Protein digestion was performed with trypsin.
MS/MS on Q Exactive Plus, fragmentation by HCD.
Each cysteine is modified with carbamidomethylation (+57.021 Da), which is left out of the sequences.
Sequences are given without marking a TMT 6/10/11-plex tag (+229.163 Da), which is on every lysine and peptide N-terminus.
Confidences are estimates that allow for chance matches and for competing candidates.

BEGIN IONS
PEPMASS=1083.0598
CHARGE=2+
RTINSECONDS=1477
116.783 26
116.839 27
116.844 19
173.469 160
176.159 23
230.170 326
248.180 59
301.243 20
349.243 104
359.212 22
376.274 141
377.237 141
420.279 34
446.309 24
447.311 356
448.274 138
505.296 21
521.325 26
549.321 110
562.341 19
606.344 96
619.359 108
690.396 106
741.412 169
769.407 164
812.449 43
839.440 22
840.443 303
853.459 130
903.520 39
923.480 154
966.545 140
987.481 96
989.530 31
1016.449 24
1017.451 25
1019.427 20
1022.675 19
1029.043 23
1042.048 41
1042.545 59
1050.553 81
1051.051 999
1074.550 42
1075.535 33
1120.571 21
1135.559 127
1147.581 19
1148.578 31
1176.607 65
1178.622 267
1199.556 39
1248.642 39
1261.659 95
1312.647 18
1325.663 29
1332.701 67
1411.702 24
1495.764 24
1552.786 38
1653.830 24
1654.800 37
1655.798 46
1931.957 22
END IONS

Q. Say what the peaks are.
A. 376.274 [y1]; 447.311 [y2]; 562.341 [y3]; 619.359 [y4]; 690.396 [y5]; 853.459 [y6]; 966.545 [y7]; 1178.622 [y9]; 1325.663 [y10]; 377.237 [b1]; 448.274 [b2]; 549.321 [b3]; 606.344 [b4]; 769.407 [b5]; 840.443 [b6]; 987.481 [b7]; 1199.556 [b9]; 1312.647 [b10]; 1261.659 [y10-CH4SO]; 1332.701 [y11-CH4SO]; 1495.764 [y12-CH4SO]; 1552.786 [y13-CH4SO]; 1653.830 [y14-CH4SO]; 923.480 [b7-CH4SO]; 1135.559 [b9-CH4SO]; 1248.642 [b10-CH4SO]; 1411.702 [b11-CH4SO]; 1654.800 [b14-CH4SO]; 349.243 [a1]; 420.279 [a2]; 521.325 [a3]; 741.412 [a5]; 812.449 [a6]; 1051.051 [precursor-CH4SO²⁺]; 230.170 [cleaved tag]; 1655.798 [b14-CH4SO+i]

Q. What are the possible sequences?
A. FATGYAM[+15.9949]PDIYAGDAK (highly likely)